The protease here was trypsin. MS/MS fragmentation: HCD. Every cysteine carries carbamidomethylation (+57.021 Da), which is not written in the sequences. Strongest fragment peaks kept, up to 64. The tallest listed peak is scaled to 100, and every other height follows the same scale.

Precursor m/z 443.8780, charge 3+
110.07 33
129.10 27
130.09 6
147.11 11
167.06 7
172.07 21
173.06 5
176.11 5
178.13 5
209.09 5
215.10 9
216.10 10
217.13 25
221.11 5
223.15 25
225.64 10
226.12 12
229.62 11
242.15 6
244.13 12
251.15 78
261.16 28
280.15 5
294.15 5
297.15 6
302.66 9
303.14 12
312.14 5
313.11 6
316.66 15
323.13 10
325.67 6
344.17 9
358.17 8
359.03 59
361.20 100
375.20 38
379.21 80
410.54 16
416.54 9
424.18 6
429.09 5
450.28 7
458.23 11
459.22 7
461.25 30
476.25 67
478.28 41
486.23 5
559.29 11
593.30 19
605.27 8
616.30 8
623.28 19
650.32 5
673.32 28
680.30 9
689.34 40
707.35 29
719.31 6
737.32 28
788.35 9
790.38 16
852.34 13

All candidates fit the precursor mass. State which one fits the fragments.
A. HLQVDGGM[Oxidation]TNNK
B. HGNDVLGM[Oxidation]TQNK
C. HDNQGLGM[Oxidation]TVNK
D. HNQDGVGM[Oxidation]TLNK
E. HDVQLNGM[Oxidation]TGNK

Candidate A: HLQVDGGM[Oxidation]TNNK. Count the b and y ions that match: 17 for A, 2 for B, 2 for C, 2 for D and 8 for E.

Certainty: very strong
Fragment ions: H immonium (110.07), y1-18 (129.10), y1-17 (130.09), y1 (147.11), int. DG (173.06), int. VD (215.10), int. TN (216.10), a2 (223.15), y4-18^2 (229.62), int. LQ (242.15), y2-17 (244.13), b2 (251.15), y2 (261.16), y5-64^2 (280.15), b5^2 (297.15), y5-18^2 (303.14), y5^2 (312.14), b6-18^2 (316.66), b6^2 (325.67), y3-17 (358.17), b3-18 (361.20), y3 (375.20), b3 (379.21), a4 (450.28), y4-18 (458.23), y4-17 (459.22), b4-17 (461.25), y4 (476.25), b4 (478.28), y5-64 (559.29), b5 (593.30), y5-18 (605.27), y6-64 (616.30), y5 (623.28), b6 (650.32), y7-64 (673.32), y6 (680.30), b7-18 (689.34), b7 (707.35), y7-18 (719.31), y7 (737.32), y8-64 (788.35), b8-64 (790.38), y8 (852.34)